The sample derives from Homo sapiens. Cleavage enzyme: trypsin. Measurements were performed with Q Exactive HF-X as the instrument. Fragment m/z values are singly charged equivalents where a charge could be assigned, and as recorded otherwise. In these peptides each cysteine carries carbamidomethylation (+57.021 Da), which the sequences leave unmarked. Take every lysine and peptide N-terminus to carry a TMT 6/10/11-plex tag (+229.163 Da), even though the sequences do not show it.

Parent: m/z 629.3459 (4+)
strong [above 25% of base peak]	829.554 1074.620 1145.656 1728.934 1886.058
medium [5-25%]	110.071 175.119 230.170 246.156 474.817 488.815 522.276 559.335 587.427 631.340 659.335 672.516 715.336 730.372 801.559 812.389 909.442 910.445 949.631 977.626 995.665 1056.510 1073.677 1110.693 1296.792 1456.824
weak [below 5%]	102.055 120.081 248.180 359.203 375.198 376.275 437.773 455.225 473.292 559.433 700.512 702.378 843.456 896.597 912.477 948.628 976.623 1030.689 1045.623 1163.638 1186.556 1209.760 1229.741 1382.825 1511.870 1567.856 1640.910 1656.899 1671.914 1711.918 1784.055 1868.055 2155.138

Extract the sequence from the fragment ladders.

The 4+ precursor at m/z 629.3459 corresponds to a neutral mass of 2513.354 Da.

y fragments, read from the C-terminus, starting with one water and one proton (19.018):
y1 376.275: +357.257 = K(+229.16)
y3 896.597: +520.322 = a gap (could be K(+229.16) + Y, in either order)
y4 995.665: +99.068 = V
y5 1110.693: +115.028 = D
y6 1209.760: +99.067 = V
y7 1296.792: +87.032 = S
y8 1456.824: +160.032 = C(+57.02)
y10 1671.914: +215.090 = a gap (could be N + T, or Q + S, in either order)
Intact peptide (MH+) less the final y ion: 842.45 = a stretch of undetermined residues

Series: b; read from: N-terminus; start: a proton (1.007):
b2 522.276: +521.269 = a gap (could be E + Y, after taking off the terminal +229.16, in either order)
b3 659.335: +137.059 = H
b4 730.372: +71.037 = A
b5 843.456: +113.084 = L/I

What the steps support is (521.269 Da)HAL(215.090 Da)CSVDV(520.322 Da)K; they leave the rest open. I and L are not distinguished.

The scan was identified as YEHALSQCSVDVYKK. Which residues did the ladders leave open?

- [TMT6plex]-YE: calculated 521.269, observed 521.269
- SQ: calculated 215.091, observed 215.090
- YK[TMT6plex]: calculated 520.321, observed 520.322
Its calculated mass is 2513.356 Da, and the precursor gives 2513.354.

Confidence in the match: very strong
Assignments:
E immonium: 102.055
H immonium: 110.071
intact tag: 230.170
y1: 376.275
b2: 522.276
a3: 631.340
b3: 659.335
a4: 702.378
b4: 730.372
b5: 843.456
y3: 896.597
b6-H2O: 912.477
y4: 995.665
y5: 1110.693
y6: 1209.760
y7: 1296.792
y8: 1456.824
y9-NH3: 1567.856
y10: 1671.914